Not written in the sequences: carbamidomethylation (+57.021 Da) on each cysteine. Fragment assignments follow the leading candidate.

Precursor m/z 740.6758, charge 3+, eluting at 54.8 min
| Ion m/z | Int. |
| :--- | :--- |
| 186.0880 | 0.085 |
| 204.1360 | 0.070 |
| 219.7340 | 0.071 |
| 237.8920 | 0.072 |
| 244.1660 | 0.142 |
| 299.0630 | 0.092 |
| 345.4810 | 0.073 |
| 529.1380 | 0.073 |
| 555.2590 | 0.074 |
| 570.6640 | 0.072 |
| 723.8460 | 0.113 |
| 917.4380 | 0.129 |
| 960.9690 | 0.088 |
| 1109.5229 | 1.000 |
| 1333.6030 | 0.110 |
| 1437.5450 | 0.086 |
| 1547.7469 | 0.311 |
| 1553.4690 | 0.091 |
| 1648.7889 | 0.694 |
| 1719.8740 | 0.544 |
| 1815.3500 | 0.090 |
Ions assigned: y12 at 1109.5229, y12(2+) at 555.2590, y14 +SH at 1333.6030, y15(2+) +L at 723.8460, y16 +T at 1547.7469, y17 +T at 1648.7889, y19(2+) +NA at 917.4380, y20(2+) +S at 960.9690, b3 +AGG at 186.0880
Assignment: AGGGGSNATTLSHPGFGTSAGSSNK
Confidence: 90%
Molecular formula: C90H142N30O36; Theoretical neutral mass: 2219.0203 Da; Precursor mass error: -6.6 ppm; Bond coverage: 8 of 24; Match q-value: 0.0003; Precursor neutral mass: 2219.006 Da

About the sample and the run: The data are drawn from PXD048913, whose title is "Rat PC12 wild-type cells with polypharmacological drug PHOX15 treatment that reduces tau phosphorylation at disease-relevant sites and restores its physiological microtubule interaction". Sample from Rattus norvegicus. For digestion, trypsin was used. MS instrument: Q Exactive.